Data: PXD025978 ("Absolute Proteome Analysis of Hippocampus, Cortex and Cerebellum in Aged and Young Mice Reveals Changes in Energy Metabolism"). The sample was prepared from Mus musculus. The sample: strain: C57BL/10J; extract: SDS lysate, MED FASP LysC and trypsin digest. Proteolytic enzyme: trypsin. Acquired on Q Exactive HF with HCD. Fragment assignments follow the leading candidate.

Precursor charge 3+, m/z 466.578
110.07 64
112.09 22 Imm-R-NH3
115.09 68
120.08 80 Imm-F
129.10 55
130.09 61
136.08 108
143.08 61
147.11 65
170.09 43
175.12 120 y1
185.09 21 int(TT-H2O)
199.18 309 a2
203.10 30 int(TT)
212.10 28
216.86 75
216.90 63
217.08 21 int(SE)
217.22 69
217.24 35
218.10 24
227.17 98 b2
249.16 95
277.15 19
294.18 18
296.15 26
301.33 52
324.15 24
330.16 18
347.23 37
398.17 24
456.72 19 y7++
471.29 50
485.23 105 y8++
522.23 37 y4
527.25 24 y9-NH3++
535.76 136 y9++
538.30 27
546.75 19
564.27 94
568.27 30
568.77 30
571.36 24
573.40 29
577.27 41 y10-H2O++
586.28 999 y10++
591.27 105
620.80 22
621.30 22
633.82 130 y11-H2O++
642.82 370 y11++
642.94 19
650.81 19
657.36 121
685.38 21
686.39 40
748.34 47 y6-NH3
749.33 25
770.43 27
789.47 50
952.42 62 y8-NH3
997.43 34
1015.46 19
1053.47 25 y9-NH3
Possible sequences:
  ILTTGFSRMSER, 0.99
PTMs: none
Formula: C59H100N18O19S
Theoretical neutral mass: 1396.7133 Da
Bonds covered: 7 of 11
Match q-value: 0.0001
Protein match: Coronin-1A (Coro1a, O89053)
Protein positions: 234-245
Species: Mus musculus
Residues whose order the peaks leave open: F6-R8, M9-E11